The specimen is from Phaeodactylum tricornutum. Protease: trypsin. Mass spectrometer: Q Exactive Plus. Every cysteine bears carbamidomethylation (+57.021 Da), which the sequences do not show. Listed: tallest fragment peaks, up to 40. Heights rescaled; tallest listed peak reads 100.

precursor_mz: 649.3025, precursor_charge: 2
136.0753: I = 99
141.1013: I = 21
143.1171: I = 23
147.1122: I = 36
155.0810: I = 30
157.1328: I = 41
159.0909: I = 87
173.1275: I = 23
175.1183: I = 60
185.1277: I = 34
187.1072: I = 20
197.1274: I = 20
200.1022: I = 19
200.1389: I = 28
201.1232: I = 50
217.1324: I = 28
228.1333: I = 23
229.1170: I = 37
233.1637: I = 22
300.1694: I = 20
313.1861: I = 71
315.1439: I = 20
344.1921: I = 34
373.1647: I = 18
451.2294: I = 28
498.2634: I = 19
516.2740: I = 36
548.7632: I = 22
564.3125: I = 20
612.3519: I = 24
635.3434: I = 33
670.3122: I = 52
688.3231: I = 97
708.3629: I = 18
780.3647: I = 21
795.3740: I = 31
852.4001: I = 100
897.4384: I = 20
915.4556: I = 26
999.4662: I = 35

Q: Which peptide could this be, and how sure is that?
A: SGGPFGCAIFER
Confidence in the match: 99%

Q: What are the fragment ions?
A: y1 175.1183; y3 451.2294; y9(2+) 548.7632; y4 564.3125; y5 635.3434; y6 795.3740; y7 852.4001; y8 999.4662

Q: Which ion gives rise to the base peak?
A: m/z 852.4001 represents y7, namely the last 7 residues (GCAIFER), charge 1+.

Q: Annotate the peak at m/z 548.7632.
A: Ion: y9(2+). m/z: 548.7632. Corresponds to the last 9 residues (PFGCAIFER), charge 2+.

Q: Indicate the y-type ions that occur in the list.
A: y1, y3, y4, y5, y6, y7, y8 and y9.

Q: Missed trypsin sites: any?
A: Zero missed sites.